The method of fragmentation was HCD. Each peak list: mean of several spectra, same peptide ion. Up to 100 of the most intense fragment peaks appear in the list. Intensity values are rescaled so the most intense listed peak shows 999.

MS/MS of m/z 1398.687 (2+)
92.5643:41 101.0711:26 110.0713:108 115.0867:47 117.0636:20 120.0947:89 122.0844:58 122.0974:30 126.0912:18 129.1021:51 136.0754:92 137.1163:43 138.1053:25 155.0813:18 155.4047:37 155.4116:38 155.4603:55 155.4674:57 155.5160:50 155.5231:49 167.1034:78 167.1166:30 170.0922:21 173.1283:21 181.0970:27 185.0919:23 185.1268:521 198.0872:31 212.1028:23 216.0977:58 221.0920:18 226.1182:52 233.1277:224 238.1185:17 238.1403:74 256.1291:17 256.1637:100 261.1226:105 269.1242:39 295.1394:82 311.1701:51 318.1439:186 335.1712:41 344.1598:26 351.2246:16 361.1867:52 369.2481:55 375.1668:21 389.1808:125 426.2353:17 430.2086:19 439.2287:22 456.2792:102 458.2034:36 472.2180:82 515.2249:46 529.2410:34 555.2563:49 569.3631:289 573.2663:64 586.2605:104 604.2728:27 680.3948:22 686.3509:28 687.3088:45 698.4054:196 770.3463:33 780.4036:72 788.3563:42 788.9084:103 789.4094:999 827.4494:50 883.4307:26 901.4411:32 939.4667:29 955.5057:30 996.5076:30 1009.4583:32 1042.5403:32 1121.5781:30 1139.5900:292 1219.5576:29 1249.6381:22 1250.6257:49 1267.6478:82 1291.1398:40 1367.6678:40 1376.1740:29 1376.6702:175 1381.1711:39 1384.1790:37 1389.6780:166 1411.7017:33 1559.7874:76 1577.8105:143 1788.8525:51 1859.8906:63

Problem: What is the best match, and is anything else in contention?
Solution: GGTPYGATTIAGGDGSR(+10.01)QPSQEELSIAR(+10.01) (99%)

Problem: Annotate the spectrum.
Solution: 185.1268 y1, 256.1637 y2, 369.2481 y3, 456.2792 y4, 569.3631 y5, 698.4054 y6, 827.4494 y7, 955.5057 y8, 1042.5403 y9, 1139.5900 y10, 1267.6478 y11, 1577.8105 y14, 789.4094 y14++, 939.4667 y18++, 1291.1398 y25++, 216.0977 b3, 604.2728 b7, 1219.5576 b14, 167.1166 y1-H2O, 680.3948 y6-H2O, 1121.5781 y10-H2O, 1249.6381 y11-H2O, 1250.6257 y11-NH3, 1559.7874 y14-H2O, 780.4036 y14-H2O++, 198.0872 b3-H2O, 295.1394 b4-H2O, 458.2034 b5-H2O, 515.2249 b6-H2O, 586.2605 b7-H2O, 687.3088 b8-H2O, 788.3563 b9-H2O, 901.4411 b10-H2O, 1389.6780 precursor-H2O++, 185.0919 internal PS, 221.0920 internal YG, 226.1182 internal QP, 233.1277 internal PY-CO, 238.1185 internal GTP-H2O, 256.1291 internal GTP, 261.1226 internal PY, 311.1701 internal GSR(+10.01), 318.1439 internal PYG, 389.1808 internal PYGA, 439.2287 internal GSR(+10.01)Q, 101.0711 imm(Q), 136.0754 imm(Y)

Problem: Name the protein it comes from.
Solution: NAD(P)H dehydrogenase (quinone) (wrbA, P0A8G6), residues 156 to 183.

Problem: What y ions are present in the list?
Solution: y1, y2, y3, y4, y5, y6, y7, y8, y9, y10, y11, y14, y18 and y25.

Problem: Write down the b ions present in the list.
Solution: b3, b7 and b14.